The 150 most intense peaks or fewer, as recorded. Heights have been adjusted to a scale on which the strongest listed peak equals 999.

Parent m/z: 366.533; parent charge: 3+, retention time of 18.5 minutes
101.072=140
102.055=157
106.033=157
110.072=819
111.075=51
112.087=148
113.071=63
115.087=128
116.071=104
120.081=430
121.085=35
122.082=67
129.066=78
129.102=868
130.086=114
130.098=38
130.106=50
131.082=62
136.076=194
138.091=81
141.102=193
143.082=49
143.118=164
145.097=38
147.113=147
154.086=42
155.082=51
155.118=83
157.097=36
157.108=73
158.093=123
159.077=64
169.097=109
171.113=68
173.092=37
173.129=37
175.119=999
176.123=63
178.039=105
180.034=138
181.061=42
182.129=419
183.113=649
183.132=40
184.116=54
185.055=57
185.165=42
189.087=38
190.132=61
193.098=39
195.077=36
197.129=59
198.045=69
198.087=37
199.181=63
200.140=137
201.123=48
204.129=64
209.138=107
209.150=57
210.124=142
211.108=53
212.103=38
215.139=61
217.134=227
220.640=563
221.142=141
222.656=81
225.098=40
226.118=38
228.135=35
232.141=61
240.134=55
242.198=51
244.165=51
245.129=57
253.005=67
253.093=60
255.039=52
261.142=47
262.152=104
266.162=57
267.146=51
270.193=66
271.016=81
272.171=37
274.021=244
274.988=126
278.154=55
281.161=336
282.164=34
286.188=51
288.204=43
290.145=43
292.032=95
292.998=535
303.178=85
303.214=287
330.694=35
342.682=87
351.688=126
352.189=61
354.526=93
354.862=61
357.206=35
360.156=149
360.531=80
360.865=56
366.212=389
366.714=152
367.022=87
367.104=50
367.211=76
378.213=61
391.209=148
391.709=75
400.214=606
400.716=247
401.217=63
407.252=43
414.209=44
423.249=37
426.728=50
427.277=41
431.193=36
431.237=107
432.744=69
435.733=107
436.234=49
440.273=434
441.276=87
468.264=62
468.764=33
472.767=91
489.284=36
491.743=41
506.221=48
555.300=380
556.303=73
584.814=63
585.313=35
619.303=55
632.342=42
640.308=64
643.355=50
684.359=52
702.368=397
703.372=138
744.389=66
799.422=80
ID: QVAPFDHKR, probability 99%
Mods: none; Chemical formula: C49H76N16O13; Theoretical neutral mass: 1096.5778 Da; Explained intensity: 52%; Backbone bonds with an ion: 7 of 8; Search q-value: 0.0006; Stretches of unproven order: Q1-V2
Assignments:
- 101.072: a1
- 110.072: imm(H)
- 111.075: imm(H) 13C
- 112.087: imm(R-NH3)
- 120.081: imm(F)
- 121.085: imm(F) 13C
- 141.102: internal AP-CO
- 143.118: internal VA-CO
- 157.108: y1-H2O
- 158.093: y1-NH3
- 169.097: internal AP
- 171.113: internal VA
- 175.119: y1
- 176.123: y1 13C
- 200.140: a2
- 210.124: b2-H2O
- 211.108: b2-NH3
- 217.134: internal PF-CO
- 220.640: y3^2
- 221.142: y3^2 13C
- 225.098: internal DH-CO
- 228.135: b2
- 245.129: internal PF
- 253.093: internal DH
- 266.162: internal HK
- 267.146: y6^3
- 278.154: y4^2
- 281.161: b3-H2O
- 282.164: b3-H2O 13C
- 286.188: y2-NH3
- 303.214: y2
- 342.682: y5-H2O^2
- 351.688: y5^2
- 352.189: y5^2 13C
- 360.156: internal PFD
- 360.531: prec-H2O^3
- 360.865: prec-H2O^3 13C
- 378.213: b4-H2O
- 391.209: y6-H2O^2
- 391.709: y6-H2O^2 13C
- 400.214: y6^2
- 400.716: y6^2 13C
- 401.217: y6^2 13C2
- 423.249: y3-NH3
- 426.728: y7-H2O^2
- 431.193: internal APFD
- 435.733: y7^2
- 436.234: y7^2 13C
- 440.273: y3
- 441.276: y3 13C
- 555.300: y4
- 556.303: y4 13C
- 640.308: b6-H2O
- 684.359: y5-H2O
- 702.368: y5
- 703.372: y5 13C
- 799.422: y6

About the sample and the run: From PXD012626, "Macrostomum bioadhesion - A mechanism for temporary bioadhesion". Sample from Macrostomum lignano. Experimental condition: strain: DV1. Enzymatic digestion was performed using trypsin. MS2 spectra: HCD, acquired on Q Exactive.